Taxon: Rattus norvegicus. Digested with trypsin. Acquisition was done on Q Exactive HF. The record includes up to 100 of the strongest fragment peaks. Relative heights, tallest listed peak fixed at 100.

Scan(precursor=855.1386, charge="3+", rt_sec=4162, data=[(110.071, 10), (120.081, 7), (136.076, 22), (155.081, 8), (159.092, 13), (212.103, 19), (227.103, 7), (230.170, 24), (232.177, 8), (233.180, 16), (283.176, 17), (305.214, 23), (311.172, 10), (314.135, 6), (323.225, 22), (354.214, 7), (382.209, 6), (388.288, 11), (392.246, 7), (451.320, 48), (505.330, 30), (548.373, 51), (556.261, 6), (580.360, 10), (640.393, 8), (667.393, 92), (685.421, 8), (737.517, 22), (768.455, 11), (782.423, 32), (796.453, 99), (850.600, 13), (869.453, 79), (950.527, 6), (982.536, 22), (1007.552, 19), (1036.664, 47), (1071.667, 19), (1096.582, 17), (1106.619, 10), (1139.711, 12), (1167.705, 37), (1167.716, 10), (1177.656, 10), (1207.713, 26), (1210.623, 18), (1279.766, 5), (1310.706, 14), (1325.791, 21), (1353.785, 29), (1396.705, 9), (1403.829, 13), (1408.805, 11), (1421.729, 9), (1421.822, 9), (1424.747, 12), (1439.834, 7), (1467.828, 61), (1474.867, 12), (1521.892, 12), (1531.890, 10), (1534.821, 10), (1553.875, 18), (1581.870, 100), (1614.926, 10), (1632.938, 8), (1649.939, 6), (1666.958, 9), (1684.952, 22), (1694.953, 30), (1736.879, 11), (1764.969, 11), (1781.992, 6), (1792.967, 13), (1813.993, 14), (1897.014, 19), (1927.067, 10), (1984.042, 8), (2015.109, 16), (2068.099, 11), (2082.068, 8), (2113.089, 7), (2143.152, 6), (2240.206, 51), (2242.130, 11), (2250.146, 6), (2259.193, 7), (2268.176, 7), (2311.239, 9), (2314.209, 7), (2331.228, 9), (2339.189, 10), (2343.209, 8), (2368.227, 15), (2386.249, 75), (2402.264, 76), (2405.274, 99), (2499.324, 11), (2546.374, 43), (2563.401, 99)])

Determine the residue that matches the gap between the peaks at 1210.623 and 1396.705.
The two peaks differ by 186.082; this matches tryptophan (W), residue mass 186.079.

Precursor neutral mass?
Taking the proton mass 1.00728 off the m/z and then multiplying by 3 gives 2562.394 Da.

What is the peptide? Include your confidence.
(+304.21)-K(+304.21)LGEMWNNLSDSEK(+304.21)
How sure: 0.99

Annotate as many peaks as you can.
451.320 -> y1, 580.360 -> y2, 667.393 -> y3, 782.423 -> y4, 869.453 -> y5, 982.536 -> y6, 1096.582 -> y7, 1210.623 -> y8, 1396.705 -> y9, 737.517 -> b1, 850.600 -> b2, 1036.664 -> b4, 1167.705 -> b5, 1353.785 -> b6, 1467.828 -> b7, 1581.870 -> b8, 1694.953 -> b9, 1781.992 -> b10, 1897.014 -> b11, 1984.042 -> b12, 2113.089 -> b13, 1764.969 -> b10-NH3, 1139.711 -> a5, 1325.791 -> a6, 1439.834 -> a7, 1553.875 -> a8, 1666.958 -> a9, 2563.401 -> p, 159.092 -> immonium W, 305.214 -> whole tag

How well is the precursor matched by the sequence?
Error in ppm: +0.2 (calculated m/z 855.1384).

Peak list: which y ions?
y1, y2, y3, y4, y5, y6, y7, y8 and y9.

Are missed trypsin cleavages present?
1 (after K1).

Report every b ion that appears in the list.
b1, b2, b4, b5, b6, b7, b8, b9, b10, b11, b12 and b13.